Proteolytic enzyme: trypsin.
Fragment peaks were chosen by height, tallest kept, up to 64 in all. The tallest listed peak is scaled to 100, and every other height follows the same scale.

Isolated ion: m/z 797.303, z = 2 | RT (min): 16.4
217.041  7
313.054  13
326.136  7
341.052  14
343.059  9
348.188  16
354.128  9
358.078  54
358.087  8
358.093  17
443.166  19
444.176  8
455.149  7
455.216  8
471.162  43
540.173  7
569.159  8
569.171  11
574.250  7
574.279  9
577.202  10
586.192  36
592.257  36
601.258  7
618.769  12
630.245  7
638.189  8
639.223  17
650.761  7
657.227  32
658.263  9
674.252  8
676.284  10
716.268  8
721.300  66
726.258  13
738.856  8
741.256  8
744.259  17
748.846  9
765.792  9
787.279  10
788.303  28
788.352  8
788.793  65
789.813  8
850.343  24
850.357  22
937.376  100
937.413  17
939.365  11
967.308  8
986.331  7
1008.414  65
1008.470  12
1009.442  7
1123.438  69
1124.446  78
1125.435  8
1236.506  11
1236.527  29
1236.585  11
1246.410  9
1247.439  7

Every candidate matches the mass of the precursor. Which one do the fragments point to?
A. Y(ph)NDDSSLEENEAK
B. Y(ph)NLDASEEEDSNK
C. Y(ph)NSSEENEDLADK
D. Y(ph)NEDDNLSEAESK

B: Y(ph)NLDASEEEDSNK. b and y ions matched to peaks: 3 for A, 15 for B, 3 for C and 3 for D.

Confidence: very strong
Matched peaks:
b2-NH3 341.05
y3 348.19
b2 358.08
a3 443.17
b3 471.16
b4-NH3 569.16
y5-H2O 574.25
b4 586.19
y5 592.26
y11^2 618.77
b5-H2O 639.22
b5 657.23
a6 716.27
y6 721.30
b6-H2O 726.26
b6 744.26
parent-H2O^2 788.30
parent-NH3^2 788.79
y7 850.34
y8 937.38
y9 1008.41
y10 1123.44
y10+i 1124.45
y11 1236.53
b10 1246.41